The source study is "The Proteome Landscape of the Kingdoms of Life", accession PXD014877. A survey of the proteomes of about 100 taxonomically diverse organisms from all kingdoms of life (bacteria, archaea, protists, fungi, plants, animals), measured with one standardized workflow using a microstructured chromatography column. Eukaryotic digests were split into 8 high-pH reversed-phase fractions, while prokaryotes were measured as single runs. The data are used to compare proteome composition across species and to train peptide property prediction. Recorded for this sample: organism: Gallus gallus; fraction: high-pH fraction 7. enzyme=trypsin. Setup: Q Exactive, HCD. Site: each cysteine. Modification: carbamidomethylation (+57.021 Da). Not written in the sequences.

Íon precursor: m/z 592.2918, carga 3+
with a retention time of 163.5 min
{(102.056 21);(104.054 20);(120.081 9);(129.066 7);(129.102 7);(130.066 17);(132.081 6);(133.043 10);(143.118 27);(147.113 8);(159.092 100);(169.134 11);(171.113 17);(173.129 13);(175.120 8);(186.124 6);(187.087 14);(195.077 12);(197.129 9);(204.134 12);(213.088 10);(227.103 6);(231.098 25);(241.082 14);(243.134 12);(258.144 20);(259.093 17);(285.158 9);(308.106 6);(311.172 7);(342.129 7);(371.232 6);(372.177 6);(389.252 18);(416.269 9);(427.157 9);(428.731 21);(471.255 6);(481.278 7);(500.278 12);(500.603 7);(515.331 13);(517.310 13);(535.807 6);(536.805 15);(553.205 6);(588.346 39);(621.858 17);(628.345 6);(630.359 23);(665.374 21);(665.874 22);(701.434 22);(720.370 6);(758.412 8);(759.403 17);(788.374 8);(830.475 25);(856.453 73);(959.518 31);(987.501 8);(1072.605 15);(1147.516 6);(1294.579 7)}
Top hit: AVNPVFCMPEDVLQR 99%
Mods: only the fixed ones | Molecular formula: C77H123N21O23S2 | Monoisotopic mass: 1773.8542 Da | Explained intensity: 34% | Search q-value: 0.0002 | Protein match: Geranylgeranyl transferase type-2 subunit beta (RABGGTB, F1P4E5) | Position in protein: 308-322 | Neutral mass: 1773.854 Da
Fragment matches:
175.120	y1
416.269	y3
515.331	y4
630.359	y5
759.403	y6
856.453	y7
428.731	y7++
987.501	y8
1147.516	y9
1294.579	y10
171.113	b2
285.158	b3
481.278	b5
628.345	b6
788.374	b7
143.118	a2
311.172	internal VNP
342.129	internal PED
102.056	E immonium
104.054	M immonium
120.081	F immonium
133.043	C(cam) immonium